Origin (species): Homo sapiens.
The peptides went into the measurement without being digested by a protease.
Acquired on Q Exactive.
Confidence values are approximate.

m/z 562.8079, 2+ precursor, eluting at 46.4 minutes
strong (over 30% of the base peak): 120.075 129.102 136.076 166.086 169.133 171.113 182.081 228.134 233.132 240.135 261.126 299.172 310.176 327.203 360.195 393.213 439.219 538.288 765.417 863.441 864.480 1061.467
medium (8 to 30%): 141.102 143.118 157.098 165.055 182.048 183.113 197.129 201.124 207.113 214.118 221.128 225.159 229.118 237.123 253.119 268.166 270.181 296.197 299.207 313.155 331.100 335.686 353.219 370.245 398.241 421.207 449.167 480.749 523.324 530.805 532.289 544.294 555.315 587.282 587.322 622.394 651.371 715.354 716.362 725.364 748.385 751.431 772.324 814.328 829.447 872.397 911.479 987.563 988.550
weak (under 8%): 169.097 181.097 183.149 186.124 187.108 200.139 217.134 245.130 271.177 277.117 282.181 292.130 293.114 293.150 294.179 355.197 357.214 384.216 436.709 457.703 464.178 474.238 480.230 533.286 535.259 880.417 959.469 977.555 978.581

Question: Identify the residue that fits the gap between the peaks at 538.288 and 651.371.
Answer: The interval measures 113.083 and matches leucine or isoleucine (L/I), residue mass 113.084.

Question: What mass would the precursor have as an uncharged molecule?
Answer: 1123.601 Da, calculated as (m/z − 1.00728) × 2.

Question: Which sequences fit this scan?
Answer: M(ox)LVNIVEKY 99%

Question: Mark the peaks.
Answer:
y1 182.081
y2 310.176
y3 439.219
y4 538.288
y5 651.371
y6 765.417
y7 864.480
b2 261.126
b3 360.195
b4 474.238
b5 587.322
y2-NH3 293.150
y3-H2O 421.207
y6-NH3 748.385
b2-CH4SO 197.129
b3-CH4SO 296.197
b5-CH4SO 523.324
b6-CH4SO 622.394
b7-CH4SO 751.431
a2 233.132
parent-CH4SO^2 530.805
int(LVN) 327.203
int(VEK) 357.214
immonium Y 136.076

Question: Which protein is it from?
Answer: Bleomycin hydrolase (BLMH, Q13867), residues 149 to 157.